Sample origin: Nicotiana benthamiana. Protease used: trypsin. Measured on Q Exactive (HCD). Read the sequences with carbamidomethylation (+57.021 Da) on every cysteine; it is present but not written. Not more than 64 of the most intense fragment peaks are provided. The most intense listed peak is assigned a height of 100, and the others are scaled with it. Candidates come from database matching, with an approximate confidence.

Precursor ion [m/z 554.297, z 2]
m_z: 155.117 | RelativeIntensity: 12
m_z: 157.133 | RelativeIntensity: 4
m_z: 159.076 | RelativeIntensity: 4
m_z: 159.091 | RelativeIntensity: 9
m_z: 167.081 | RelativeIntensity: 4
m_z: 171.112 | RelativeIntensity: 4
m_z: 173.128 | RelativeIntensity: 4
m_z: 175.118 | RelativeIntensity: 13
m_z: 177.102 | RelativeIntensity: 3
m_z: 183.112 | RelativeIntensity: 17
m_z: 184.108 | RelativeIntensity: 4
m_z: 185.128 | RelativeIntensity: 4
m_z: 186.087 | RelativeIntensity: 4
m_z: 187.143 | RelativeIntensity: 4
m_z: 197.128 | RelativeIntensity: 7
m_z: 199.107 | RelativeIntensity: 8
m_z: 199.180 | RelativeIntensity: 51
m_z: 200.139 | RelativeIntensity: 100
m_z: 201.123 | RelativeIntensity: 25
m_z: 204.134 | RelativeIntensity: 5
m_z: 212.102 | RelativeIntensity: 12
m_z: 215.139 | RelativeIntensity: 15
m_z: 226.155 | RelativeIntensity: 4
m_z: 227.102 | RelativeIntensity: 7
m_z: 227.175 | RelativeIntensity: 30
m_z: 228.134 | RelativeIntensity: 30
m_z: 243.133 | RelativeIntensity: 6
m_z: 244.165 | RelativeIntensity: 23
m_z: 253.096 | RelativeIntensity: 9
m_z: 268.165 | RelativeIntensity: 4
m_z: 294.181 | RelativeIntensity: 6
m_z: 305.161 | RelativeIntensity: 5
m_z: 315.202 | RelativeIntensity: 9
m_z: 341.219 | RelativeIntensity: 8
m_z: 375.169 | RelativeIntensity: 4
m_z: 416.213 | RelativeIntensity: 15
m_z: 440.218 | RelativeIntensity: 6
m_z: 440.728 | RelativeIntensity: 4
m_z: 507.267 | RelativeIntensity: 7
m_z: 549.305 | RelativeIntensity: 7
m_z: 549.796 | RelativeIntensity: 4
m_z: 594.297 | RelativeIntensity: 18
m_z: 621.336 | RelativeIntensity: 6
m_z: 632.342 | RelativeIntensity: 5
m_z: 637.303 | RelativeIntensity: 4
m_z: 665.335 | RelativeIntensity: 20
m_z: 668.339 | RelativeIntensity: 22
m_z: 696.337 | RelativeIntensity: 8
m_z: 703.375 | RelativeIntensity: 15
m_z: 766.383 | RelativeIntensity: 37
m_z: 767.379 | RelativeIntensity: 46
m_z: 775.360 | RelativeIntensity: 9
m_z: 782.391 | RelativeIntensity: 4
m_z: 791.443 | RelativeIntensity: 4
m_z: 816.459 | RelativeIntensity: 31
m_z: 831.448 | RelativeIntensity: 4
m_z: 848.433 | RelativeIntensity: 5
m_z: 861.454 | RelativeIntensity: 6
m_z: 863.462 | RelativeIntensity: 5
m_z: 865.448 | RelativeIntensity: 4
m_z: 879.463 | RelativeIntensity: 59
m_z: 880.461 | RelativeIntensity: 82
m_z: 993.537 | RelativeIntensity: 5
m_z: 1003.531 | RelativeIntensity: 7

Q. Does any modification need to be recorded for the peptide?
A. Yes. On the peptide: oxidation on M5.

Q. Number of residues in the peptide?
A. The peptide has 10 residues.

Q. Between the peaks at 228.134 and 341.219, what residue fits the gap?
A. The separation is 113.085, consistent with leucine or isoleucine (L/I) at residue mass 113.084.

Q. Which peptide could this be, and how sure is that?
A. NILAM(ox)SFAPK 99%

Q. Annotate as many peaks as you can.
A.
a2: 200.139
y2-H2O: 226.155
b2: 228.134
y2: 244.165
y3: 315.202
b3: 341.219
y8 2+: 440.728
y5: 549.305
y6-CH4SO: 632.342
y6: 696.337
y7-CH4SO: 703.375
y7: 767.379
y8-CH4SO: 816.459
y8: 880.461
y9: 993.537
Likely also present: IILTASGGAFR, 2+, precursor 553.32. Ions: y1 175.118, b2 227.175, y5 507.267, y6 594.297, y7 665.335, y8 766.383, y9 879.463